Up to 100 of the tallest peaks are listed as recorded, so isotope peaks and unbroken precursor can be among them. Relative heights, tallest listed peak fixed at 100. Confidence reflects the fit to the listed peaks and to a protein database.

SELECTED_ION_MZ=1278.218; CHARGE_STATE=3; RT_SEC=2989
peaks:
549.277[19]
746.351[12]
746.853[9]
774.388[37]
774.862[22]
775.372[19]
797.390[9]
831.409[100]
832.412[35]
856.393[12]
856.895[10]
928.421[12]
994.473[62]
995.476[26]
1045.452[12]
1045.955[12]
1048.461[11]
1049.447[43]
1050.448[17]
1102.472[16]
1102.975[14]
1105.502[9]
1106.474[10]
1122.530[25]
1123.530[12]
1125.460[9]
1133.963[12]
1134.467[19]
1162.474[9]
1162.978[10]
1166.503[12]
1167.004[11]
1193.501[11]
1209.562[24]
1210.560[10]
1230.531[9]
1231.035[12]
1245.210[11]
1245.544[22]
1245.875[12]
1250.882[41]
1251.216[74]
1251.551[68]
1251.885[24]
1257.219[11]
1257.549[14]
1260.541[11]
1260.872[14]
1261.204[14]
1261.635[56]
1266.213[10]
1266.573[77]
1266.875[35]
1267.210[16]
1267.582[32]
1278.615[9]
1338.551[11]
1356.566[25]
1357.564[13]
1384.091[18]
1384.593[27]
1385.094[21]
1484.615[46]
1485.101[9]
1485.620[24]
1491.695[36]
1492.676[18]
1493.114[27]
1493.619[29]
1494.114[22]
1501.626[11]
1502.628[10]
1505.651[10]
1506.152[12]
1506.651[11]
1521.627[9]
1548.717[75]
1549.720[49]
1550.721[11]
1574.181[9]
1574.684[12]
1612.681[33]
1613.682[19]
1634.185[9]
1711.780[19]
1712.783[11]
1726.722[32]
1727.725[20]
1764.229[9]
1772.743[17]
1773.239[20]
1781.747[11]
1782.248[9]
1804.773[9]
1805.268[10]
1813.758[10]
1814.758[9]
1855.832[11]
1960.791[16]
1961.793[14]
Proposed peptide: QPSGGQMHSGVGSYQQNSM(+15.99)GSYGPQGSQYGPQGGYPR 99%
PTMs: oxidation on M19 | Elemental formula: C160H234N50O57S2 | Intensity explained: 69% | Bonds covered: 18 of 36 | Source protein: AT-rich interactive domain-containing protein 1A (Arid1a, A2BH40) | Protein's organism: Mus musculus | Order not fixed by the main ion series: Q1-M7, S9-V11, G12-Y14, S18-M19, G20-S21, P24-Q25, P31-Q32, G33-R37
Identified fragments: 549.28 y5, 746.35 y14^2+, 746.85 y14^2+ isotope, 774.39 y7, 774.86 y15^2+, 831.41 y8, 832.41 y8 isotope, 856.39 y16^2+, 856.90 y16^2+ isotope, 928.42 y18^2+, 994.47 y9, 995.48 y9 isotope, 1045.45 y20^2+, 1045.96 y20^2+ isotope, 1048.46 b11-H2O, 1049.45 b11-NH3, 1050.45 b11-NH3 isotope, 1102.47 y21^2+, 1102.98 y21^2+ isotope, 1106.47 b12-NH3, 1122.53 y10, 1123.53 y10 isotope, 1133.96 b22-H2O^2+, 1134.47 b22-H2O^2+ isotope, 1162.47 b23-H2O^2+, 1162.98 b23-H2O^2+ isotope, 1166.50 y22^2+, 1167.00 y22^2+ isotope, 1193.50 b13-NH3, 1209.56 y11, 1210.56 y11 isotope, 1230.53 y23^2+, 1231.04 y23^2+ isotope, 1266.57 y12, 1267.58 y12 isotope, 1356.57 b14-NH3, 1357.56 b14-NH3 isotope, 1384.09 y26^2+, 1384.59 y26^2+ isotope, 1385.09 y26^2+ 2nd isotope, 1484.62 b15-NH3, 1485.62 b15-NH3 isotope, 1491.70 y14, 1493.11 b29-NH3^2+, 1493.62 b29-NH3^2+ isotope, 1494.11 b29-NH3^2+ 2nd isotope, 1505.65 y29^2+, 1506.15 y29^2+ isotope, 1506.65 y29^2+ 2nd isotope, 1548.72 y15, 1549.72 y15 isotope, 1550.72 y15 2nd isotope, 1574.18 y30^2+, 1574.68 y30^2+ isotope, 1612.68 b16-NH3, 1613.68 b16-NH3 isotope, 1711.78 y16, 1712.78 y16 isotope, 1726.72 b17-NH3, 1727.73 b17-NH3 isotope, 1813.76 b18-NH3, 1814.76 b18-NH3 isotope, 1855.83 y18, 1960.79 b19-NH3, 1961.79 b19-NH3 isotope

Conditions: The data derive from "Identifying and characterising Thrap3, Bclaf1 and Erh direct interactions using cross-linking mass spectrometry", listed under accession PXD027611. The specimen is from Mus musculus. Conditions of this sample: strain: mouse embryonic stem cells; material: nuclear extract; treatment: DSSO cross-linking; extract: anti-ARID1A immunoprecipitation, high-pH reversed-phase fractionated. Proteins were proteolysed with trypsin. MS2 spectra: CID, acquired on Orbitrap Fusion Lumos.